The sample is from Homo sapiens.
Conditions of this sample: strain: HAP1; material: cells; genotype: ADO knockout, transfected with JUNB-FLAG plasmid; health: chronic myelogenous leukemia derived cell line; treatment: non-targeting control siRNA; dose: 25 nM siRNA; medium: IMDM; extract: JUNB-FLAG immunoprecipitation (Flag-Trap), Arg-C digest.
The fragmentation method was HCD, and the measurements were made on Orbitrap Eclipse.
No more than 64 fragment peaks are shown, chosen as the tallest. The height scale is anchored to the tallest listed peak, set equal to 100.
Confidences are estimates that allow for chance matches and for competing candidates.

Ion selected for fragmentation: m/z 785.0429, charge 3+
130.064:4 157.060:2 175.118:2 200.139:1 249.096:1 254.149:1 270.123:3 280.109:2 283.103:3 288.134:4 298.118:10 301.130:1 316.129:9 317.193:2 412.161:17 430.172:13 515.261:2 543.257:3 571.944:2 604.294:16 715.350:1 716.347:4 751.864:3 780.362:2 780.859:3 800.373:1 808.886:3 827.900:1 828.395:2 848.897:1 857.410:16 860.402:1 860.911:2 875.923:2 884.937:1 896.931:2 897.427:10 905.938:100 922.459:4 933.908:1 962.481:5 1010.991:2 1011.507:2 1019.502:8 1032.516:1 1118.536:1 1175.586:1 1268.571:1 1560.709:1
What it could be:
* EWNLPPNAPAC[Carbamidomethyl]MERQLEAAR - 0.99
Modifications: carbamidomethylation on C11 | Bond coverage: 10 of 19 | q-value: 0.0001 | From protein: Methylosome protein WDR77 (WDR77, Q9BQA1) | Residues: 16-35 | Measured neutral mass: 2352.107 Da | Order not shown by the fragments: E1-W2, A10-E17
Explained peaks:
y1 +R	175.118
y3 +AA	317.193
y12(2+)	716.347
y13(2+) +A	751.864
y14(2+) +N	808.886
y15(2+) +P	857.410
y16(2+) +P	905.938
y17(2+) +L	962.481
b2 +EW	316.129
b3 +N	430.172
b4 +L	543.257
b9	1019.502
y14-NH3(2+)	800.373
y15-NH3(2+)	848.897
y16-H2O(2+)	896.931
y16-NH3(2+)	897.427
y18-NH3(2+)	1010.991
b2-H2O	298.118
b3-H2O	412.161
a2	288.134
a4	515.261
internal WN	301.130